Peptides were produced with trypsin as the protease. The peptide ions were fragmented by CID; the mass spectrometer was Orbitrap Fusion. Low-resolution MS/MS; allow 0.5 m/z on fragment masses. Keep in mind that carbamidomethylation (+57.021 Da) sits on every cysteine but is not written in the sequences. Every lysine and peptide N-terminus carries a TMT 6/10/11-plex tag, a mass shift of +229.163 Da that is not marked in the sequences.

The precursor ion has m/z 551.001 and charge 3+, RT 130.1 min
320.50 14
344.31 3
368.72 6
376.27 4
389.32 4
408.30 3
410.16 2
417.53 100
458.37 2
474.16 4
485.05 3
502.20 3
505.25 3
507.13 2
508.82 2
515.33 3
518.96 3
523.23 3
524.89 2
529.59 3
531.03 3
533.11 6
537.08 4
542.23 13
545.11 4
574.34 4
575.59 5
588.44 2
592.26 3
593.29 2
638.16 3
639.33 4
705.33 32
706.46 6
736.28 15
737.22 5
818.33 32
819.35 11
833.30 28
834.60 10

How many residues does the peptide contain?
It has 12 residues.

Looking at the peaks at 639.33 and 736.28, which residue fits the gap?
Difference 96.95, in line with proline (P) (residue mass 97.05).

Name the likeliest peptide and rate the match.
QFSILPPHILTR (0.99)

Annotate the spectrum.
417.53 [y7++], 705.33 [b4+], 818.33 [b5+], 833.30 [y7+], 736.28 [y6+], 320.50 [y5++], 819.35 [b5+ isotope], 706.46 [b4+ isotope], 368.72 [y6++], 737.22 [y6+ isotope], 639.33 [y5+], 592.26 [b3+], 502.20 [y4+], 505.25 [b2+]

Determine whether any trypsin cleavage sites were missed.
Missed sites: 0.

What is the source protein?
Activating signal cointegrator 1 complex subunit 3 (ASCC3, Q8N3C0), residues 1129 to 1140.

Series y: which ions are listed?
y4, y5, y6 and y7.